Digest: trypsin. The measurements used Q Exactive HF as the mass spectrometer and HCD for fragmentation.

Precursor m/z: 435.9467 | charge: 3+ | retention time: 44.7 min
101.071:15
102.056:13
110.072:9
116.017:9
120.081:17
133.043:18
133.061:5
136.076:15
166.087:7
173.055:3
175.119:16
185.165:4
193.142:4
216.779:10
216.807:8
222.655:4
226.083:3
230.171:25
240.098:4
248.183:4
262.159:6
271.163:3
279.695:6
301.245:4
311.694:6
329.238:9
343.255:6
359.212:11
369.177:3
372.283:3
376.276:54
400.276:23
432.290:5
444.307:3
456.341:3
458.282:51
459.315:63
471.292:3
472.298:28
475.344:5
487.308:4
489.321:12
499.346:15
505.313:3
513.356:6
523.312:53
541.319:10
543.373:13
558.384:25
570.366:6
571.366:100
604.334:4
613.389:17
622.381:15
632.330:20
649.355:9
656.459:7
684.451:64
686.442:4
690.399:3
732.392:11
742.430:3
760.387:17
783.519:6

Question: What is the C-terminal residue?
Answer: Lysine, written K.

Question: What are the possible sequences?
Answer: [+229.1629]-VELLVM[+15.9949]K[+229.1629]
Confidence: 0.98

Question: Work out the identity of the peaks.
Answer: 376.28 y1, 523.31 y2, 262.16 y2++, 622.38 y3, 311.69 y3++, 329.24 b1, 458.28 b2, 571.37 b3, 684.45 b4, 783.52 b5, 459.32 y2-CH4SO, 558.38 y3-CH4SO, 279.70 y3-CH4SO++, 301.25 a1, 543.37 a3, 656.46 a4, 102.06 immonium E, 230.17 tag ion

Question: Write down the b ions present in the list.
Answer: b1, b2, b3, b4 and b5.